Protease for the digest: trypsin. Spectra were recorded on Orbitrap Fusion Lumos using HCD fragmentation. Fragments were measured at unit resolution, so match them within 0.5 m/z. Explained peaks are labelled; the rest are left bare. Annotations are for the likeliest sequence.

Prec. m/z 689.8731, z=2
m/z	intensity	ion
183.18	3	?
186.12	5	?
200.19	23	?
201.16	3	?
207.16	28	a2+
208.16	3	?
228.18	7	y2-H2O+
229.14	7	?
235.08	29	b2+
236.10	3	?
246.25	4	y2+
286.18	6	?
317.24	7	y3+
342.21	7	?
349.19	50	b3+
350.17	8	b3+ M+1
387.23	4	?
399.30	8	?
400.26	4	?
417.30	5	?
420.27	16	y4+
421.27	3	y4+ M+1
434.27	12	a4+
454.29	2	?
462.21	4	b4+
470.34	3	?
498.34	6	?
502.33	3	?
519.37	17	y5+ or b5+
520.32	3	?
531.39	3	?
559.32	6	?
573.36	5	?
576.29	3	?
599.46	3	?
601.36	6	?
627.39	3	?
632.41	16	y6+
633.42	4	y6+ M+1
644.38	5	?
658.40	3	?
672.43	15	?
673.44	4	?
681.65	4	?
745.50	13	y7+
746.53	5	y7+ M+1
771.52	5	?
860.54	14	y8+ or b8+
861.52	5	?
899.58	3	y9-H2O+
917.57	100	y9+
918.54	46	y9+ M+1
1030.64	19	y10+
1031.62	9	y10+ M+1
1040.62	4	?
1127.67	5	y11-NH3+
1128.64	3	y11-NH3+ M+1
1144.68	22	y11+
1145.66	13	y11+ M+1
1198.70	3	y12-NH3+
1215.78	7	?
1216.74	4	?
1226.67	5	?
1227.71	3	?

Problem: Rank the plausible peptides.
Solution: YANIGDIIVCAVK, probability 99%